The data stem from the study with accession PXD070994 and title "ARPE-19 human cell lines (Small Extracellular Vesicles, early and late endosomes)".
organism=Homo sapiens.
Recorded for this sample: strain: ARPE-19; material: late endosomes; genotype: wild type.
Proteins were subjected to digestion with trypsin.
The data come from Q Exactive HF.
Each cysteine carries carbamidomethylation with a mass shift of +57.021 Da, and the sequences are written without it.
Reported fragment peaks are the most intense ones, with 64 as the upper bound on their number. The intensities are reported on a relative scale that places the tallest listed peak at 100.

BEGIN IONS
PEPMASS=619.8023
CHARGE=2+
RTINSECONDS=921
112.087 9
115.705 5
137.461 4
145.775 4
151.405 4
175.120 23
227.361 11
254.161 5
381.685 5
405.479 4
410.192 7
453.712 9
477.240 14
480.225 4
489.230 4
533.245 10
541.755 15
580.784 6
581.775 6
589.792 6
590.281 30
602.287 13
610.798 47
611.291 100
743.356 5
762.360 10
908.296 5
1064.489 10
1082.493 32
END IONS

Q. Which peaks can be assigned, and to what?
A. y1 at 175.120, y5 at 477.240, y7 at 743.356, y11 at 1082.493, y11++ at 541.755, b2 at 254.161, b7 at 762.360, b7++ at 381.685, b8++ at 410.192, b9++ at 453.712, b10++ at 489.230, b11 at 1064.489, y11-NH3++ at 533.245, b10-H2O++ at 480.225, parent-H2O++ at 610.798, parent-NH3++ at 611.291, immonium R-NH3 at 112.087

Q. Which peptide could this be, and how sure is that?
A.
  RPGANHEGSASR, probability 99%

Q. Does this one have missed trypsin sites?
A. Missed sites: 0.

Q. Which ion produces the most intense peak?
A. m/z 611.291 is assigned as parent-NH3++, that is, the whole peptide after loss of ammonia.

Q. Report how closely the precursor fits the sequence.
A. With a calculated m/z of 619.8029, the error comes to -0.9 ppm.